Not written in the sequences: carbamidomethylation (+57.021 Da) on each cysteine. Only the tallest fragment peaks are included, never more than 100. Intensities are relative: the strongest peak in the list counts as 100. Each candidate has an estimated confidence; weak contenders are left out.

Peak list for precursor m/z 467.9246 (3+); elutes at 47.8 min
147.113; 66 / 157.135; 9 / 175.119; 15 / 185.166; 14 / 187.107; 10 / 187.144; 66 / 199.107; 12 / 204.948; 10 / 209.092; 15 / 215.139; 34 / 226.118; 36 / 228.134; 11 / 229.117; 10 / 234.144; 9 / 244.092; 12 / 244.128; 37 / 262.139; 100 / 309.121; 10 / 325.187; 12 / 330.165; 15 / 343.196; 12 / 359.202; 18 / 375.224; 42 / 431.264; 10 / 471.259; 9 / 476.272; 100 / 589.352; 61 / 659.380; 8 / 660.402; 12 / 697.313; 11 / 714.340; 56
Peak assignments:
m/z 147.113: y1+
m/z 262.139: y2+
m/z 375.224: y3+
m/z 476.272: y4+
m/z 589.352: y5+
m/z 244.128: b2+
m/z 343.196: b3+
m/z 471.259: b4+
m/z 714.340: b7+
m/z 226.118: b2-H2O+
m/z 325.187: b3-H2O+
m/z 697.313: b7-NH3+
m/z 187.144: internal IT-CO
m/z 215.139: internal IT
m/z 228.134: internal VQ
m/z 229.117: internal ID
m/z 244.092: internal AGD
m/z 330.165: internal TID
ID: DKVQAGDVITIDK
How sure: confident
Could also be: none close
Elemental formula: C60H104N16O22 | Calculated monoisotopic mass: 1400.7511 Da | Explained intensity: 82% | Backbone bonds with an ion: 9 of 12 | Residues the ladder does not order: D1-K2, A5-D7

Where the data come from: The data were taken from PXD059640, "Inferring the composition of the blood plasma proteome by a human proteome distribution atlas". Taxonomy: Homo sapiens. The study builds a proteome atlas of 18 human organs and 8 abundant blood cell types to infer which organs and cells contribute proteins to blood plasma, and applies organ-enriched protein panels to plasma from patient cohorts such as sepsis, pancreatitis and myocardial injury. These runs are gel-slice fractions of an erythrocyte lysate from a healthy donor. Proteins were cut into peptides with trypsin. Fragmentation: HCD; instrument: Q Exactive.